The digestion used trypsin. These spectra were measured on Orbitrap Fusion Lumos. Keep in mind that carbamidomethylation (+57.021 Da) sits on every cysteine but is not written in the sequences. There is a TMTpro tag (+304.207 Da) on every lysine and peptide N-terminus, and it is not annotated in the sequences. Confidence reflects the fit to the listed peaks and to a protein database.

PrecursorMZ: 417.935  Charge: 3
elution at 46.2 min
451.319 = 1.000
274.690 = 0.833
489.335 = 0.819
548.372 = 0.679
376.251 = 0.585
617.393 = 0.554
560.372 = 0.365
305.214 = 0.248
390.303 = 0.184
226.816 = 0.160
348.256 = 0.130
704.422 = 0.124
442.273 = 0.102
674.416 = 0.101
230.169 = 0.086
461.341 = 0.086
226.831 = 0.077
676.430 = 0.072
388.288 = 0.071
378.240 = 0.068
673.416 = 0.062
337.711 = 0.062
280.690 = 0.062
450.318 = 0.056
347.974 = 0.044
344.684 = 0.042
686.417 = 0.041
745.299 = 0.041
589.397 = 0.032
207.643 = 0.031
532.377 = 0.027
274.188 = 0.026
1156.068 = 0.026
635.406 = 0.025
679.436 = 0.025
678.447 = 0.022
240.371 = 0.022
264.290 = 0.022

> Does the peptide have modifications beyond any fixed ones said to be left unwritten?
Nope.

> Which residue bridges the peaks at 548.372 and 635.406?
The spacing comes out at 87.034. That corresponds to serine (S), residue mass 87.032.

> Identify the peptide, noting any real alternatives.
ALAGSPK [secure]

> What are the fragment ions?
y1: 451.319
y2: 548.372
y2++: 274.690
y3: 635.406
b1: 376.251
b2: 489.335
b3: 560.372
b4: 617.393
b5: 704.422
y4-H2O: 674.416
y4-H2O++: 337.711
b5-H2O: 686.417
a1: 348.256
a2: 461.341
a3: 532.377
a4: 589.397
a5: 676.430
cleaved tag: 305.214